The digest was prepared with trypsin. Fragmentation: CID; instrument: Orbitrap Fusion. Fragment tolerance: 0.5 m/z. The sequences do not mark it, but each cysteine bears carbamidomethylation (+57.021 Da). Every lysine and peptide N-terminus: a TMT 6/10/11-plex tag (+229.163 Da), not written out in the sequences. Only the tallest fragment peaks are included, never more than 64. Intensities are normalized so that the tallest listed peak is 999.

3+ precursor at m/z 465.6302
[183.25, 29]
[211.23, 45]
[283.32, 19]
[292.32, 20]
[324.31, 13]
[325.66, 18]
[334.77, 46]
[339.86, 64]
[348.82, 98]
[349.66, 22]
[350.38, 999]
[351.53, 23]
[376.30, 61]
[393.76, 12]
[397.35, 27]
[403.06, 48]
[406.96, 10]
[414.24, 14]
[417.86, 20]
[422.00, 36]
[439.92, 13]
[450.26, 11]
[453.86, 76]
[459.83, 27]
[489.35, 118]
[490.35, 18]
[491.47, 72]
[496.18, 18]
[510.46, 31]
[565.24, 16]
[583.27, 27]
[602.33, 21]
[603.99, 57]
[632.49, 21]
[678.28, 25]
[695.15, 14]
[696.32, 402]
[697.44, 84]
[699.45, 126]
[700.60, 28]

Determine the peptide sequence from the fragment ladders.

Neutral mass 1393.869 Da (precursor m/z 465.6302, 3+).

y series, C-terminal residue first, counted from water plus a proton (19.018):
y1 376.30: +357.28 = K(+229.16)
y2 489.35: +113.05 = L/I
y3 602.33: +112.98 = L/I
y4 699.45: +97.12 = P
The last y ion falls 695.43 short of MH+, which corresponds to a gap, left open

b series (read from the N-terminus; start 1.007, a proton):
b(n) 583.27: +582.26 = a gap, left open
b(n) 696.32: +113.05 = L/I

Result: [582.26 Da]LPLLK, incomplete where a mass is shown. L is written for L/I.

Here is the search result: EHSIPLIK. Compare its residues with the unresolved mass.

582.26 Da is [+229.1629]-EHS, whose residues add up to 582.296.
Its calculated mass is 1393.870 Da, and the precursor gives 1393.869.

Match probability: 0.99
Fragment matches:
- b3^2, 292.32
- b4^2, 348.82
- y4^2, 350.38
- y1, 376.30
- b5^2, 397.35
- b6^2, 453.86
- y2, 489.35
- y2 isotope, 490.35
- b3, 583.27
- y3, 602.33
- b4, 696.32
- b4 isotope, 697.44
- y4, 699.45
- y4 isotope, 700.60